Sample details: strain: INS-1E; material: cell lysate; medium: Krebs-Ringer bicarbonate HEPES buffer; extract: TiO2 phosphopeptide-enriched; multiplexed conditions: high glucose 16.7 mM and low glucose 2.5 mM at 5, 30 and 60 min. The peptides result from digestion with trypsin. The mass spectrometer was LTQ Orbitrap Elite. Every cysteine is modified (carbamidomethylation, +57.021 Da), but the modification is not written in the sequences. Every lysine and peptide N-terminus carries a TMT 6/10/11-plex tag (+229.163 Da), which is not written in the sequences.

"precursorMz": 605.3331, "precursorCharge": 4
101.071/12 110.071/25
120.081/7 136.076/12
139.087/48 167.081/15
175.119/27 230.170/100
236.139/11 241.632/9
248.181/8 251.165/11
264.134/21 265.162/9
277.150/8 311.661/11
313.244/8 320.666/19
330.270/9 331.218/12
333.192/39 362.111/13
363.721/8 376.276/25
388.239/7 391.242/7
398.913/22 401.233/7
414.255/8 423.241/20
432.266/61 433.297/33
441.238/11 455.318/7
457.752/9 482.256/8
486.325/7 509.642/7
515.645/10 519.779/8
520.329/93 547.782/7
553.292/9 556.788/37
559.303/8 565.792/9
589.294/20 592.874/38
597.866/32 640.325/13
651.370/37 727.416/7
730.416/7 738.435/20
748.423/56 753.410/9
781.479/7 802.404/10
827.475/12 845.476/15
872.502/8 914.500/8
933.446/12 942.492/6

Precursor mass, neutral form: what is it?
2417.303 Da, where the mass equals 4 times (m/z − 1.00728).

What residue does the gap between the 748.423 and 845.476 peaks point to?
Gap: 97.053 | Match: proline (P) | Residue mass: 97.053

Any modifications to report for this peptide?
Yes. Modification list: phosphorylation on S10.

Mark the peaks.
376.276: y1 | 433.297: y2 | 520.329: y3 | 651.370: y4 | 748.423: y5 | 845.476: y6 | 423.241: y6++ | 331.218: b1 | 432.266: b2 | 727.416: b5 | 730.416: y5-H2O | 914.500: y7-H3PO4 | 457.752: y7-H3PO4++ | 414.255: b2-H2O | 597.866: b7-H2O++ | 738.435: b10-H3PO4++ | 362.111: int PPS[Phospho] | 781.479: int PPTQK | 101.071: immonium Q | 230.170: intact tag

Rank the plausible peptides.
{"TTPPTQKPPS[Phospho]PPMSGK": 0.95}

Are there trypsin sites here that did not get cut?
No.

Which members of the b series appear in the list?
b1, b2 and b5.